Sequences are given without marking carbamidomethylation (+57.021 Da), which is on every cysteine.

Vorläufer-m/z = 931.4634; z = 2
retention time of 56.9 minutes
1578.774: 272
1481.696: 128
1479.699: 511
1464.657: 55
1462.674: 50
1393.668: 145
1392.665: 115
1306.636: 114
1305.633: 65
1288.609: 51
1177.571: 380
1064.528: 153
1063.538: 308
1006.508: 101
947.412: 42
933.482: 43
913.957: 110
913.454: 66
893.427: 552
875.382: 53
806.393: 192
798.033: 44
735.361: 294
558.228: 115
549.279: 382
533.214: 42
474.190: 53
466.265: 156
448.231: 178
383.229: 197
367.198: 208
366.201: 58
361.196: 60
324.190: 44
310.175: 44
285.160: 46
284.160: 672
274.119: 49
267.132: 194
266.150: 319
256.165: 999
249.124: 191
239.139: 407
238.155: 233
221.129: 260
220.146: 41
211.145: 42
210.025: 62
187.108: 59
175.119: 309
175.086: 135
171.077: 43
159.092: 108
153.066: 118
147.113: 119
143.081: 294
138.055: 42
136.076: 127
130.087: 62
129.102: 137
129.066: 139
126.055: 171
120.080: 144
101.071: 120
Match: [+42.0106]-QIVSSQNGLSAWTSWR, near certain, 99%
PTMs: acetylation on the N-terminus; Formula: C82H124N24O26; Precursor mass error: +0.2 ppm; Bonds covered: 15 of 15; Protein match: Sperm acrosome-associated protein 5 (SPACA5, Q96QH8); Position in protein: 117-132; Precursor neutral mass: 1860.912 Da
Explained peaks: {"101.071": "immonium Q", "143.081": "a1", "159.092": "immonium W", "171.077": "b1", "175.119": "y1", "187.108": "int. VS", "256.165": "a2", "266.150": "b2-H2O", "267.132": "b2-NH3", "274.119": "int. SW", "284.160": "b2", "361.196": "y2", "366.201": "b3-NH3", "383.229": "b3", "448.231": "y3", "549.279": "y4", "735.361": "y5", "806.393": "y6", "893.427": "y7", "1006.508": "y8", "1063.538": "y9", "1177.571": "y10", "1288.609": "y11-NH3", "1305.633": "y11", "1392.665": "y12", "1393.668": "y12 13C", "1462.674": "y13-NH3", "1479.699": "y13", "1578.774": "y14"}

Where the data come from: Derived from Homo sapiens. The sample: material: ejaculated spermatozoa. Digested with trypsin. Fragmentation by HCD.